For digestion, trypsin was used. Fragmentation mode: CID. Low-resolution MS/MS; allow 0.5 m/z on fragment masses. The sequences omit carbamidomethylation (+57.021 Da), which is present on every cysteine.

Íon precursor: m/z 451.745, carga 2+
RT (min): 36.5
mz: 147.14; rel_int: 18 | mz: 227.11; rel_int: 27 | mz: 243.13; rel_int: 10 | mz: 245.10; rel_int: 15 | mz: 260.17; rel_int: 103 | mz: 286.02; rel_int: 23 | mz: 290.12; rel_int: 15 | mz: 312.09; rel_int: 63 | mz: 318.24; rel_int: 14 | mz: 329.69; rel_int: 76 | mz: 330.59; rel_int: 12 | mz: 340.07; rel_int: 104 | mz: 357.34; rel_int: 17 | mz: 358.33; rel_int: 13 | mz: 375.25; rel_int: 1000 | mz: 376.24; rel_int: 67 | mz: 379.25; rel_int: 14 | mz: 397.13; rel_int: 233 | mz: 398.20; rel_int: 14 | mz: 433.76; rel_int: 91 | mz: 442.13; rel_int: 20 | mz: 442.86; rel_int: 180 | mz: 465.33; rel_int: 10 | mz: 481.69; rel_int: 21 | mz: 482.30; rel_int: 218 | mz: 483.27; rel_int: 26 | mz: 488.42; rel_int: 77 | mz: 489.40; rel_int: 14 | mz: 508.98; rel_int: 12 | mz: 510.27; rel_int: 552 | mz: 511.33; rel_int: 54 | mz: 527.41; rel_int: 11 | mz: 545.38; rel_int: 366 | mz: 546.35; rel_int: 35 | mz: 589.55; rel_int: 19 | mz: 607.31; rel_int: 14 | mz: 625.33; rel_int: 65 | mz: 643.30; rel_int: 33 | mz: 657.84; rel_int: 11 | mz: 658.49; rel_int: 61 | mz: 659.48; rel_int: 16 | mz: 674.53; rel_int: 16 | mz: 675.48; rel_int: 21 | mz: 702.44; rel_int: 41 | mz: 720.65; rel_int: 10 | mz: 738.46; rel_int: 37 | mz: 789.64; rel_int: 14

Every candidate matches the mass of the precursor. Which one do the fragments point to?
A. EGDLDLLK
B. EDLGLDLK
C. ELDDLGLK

B, i.e. EDLGLDLK. b and y ions matched to peaks: 6 for A, 10 for B and 7 for C.

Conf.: high, 99%
Assigned peaks:
y2+ +LK 260.17
y3+ +D 375.25
y4+ +L 488.42
y5+ +G 545.38
y6+ +L 658.49
y6++ 329.69
b6+ 643.30
b2-H2O+ 227.11
b3-H2O+ 340.07
b4-H2O+ 397.13
b5-H2O+ 510.27
b6-H2O+ 625.33
b7-H2O+ 738.46
prec-H2O++ 442.86
y3+ M+1 376.24
b4-H2O+ M+1 398.20
y4+ M+1 489.40
b5-H2O+ M+1 511.33
y5+ M+1 546.35
y6+ M+1 659.48